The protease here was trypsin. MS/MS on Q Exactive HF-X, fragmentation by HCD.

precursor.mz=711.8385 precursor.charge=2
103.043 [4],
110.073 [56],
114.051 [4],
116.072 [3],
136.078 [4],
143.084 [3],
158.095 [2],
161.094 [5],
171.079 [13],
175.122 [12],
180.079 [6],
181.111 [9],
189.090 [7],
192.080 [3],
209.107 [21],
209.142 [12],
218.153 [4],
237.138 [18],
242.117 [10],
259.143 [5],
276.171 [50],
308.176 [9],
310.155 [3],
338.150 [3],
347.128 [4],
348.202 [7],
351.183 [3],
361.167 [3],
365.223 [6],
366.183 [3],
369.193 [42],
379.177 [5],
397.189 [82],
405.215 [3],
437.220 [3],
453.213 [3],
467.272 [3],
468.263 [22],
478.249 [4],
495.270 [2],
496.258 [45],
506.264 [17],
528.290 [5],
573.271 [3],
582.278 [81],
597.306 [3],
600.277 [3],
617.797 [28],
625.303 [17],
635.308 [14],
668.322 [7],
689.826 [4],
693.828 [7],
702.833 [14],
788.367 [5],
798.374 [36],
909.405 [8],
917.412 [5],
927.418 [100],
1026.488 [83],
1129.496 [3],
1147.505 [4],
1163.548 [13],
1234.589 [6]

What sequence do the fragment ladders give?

Since the precursor at m/z 711.8385 has charge 2+, its neutral mass is 1421.662 Da.

y series, C-terminal residue first, counted from water plus a proton (19.018):
y1 175.122: +156.104 = R
y2 276.171: +101.049 = T
y3 405.215: +129.044 = E
y4 506.264: +101.049 = T
y5 635.308: +129.044 = E
y6 798.374: +163.066 = Y
y7 927.418: +129.044 = E
y8 1026.488: +99.070 = V
y9 1163.548: +137.060 = H
y10 1234.589: +71.041 = A
Subtract the last y ion from the whole peptide (MH+): 188.08 = a gap that could be G + M, or S + T

b series, read from the N-terminus, starting from a proton (1.007):
b2 189.090: +188.083 = a gap that could be S + T
b4 397.189: +208.099 = a gap that could be A + H
b5 496.258: +99.069 = V
b6 625.303: +129.045 = E
b7 788.367: +163.064 = Y
b8 917.412: +129.045 = E
b10 1147.505: +230.093 = a gap that could be E + T, or M + V
From the last b ion up to MH+ less water: 257.15 = a gap that could be E + K, or R + T

So far the sequence reads [188.083]AHVEYETETR, with masses in place of the unread parts.

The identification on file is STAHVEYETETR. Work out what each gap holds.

ST weighs 188.080, for the gap of 188.083.
Calculated mass 1421.642 Da; observed 1421.662 Da.

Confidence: firm, 99%
Matched peaks:
ion	m/z
y1	175.122
y2	276.171
y3	405.215
y4	506.264
y5	635.308
y6	798.374
y7	927.418
y8	1026.488
y9	1163.548
y9^2+	582.278
y10	1234.589
y10^2+	617.797
y11^2+	668.322
b2	189.090
b4	397.189
b5	496.258
b6	625.303
b7	788.367
b8	917.412
b10	1147.505
y1-NH3	158.095
y2-NH3	259.143
y7-H2O	909.405
y9-H2O^2+	573.271
b2-H2O	171.079
b3-H2O	242.117
b4-H2O	379.177
b5-H2O	478.249
b10-H2O	1129.496
a2	161.094
a4	369.193
a5	468.263
a6	597.306
precursor-H2O^2+	702.833
internal AH-CO	181.111
internal AH	209.107
internal HV-CO	209.142
internal HV	237.138
internal AHV	308.176
internal TAH	310.155
internal HVE	366.183
internal AHVE	437.220
imm. H	110.073
imm. Y	136.078